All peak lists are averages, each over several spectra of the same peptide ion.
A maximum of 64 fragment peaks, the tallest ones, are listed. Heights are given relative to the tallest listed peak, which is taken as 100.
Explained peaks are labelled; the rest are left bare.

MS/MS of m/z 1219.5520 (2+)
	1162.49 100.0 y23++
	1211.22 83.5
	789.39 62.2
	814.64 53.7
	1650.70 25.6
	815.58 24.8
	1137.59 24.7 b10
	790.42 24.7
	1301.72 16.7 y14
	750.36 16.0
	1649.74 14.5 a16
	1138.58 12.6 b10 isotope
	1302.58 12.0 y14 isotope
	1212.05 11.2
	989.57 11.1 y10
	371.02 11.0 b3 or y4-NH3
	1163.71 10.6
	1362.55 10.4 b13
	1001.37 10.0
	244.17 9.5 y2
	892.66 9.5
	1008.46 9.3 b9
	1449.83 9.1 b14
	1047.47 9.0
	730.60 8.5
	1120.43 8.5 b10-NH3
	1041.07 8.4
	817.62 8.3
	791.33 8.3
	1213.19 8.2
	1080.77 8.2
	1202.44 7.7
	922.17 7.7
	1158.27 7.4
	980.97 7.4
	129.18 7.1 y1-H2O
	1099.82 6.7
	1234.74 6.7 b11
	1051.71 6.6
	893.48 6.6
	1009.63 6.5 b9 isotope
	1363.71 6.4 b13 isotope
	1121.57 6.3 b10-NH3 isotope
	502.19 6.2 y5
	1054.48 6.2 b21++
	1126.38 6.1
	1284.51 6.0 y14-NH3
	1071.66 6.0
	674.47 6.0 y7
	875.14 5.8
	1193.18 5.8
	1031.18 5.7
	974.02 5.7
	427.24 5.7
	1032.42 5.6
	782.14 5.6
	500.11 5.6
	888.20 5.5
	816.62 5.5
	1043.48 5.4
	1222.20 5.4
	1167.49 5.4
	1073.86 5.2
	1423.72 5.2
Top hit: DVRPPAGWEEPGASNNSGDNGSPK
Conf.: confident
PTMs: none; Molecular formula: C101H152N32O39; Calculated monoisotopic mass: 2437.0894 Da; Backbone bonds with an ion: 10 of 23

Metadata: The sample material stems from Escherichia coli. Ions fragmented via HCD. Fragment masses are of low resolution, good to about 0.5 m/z.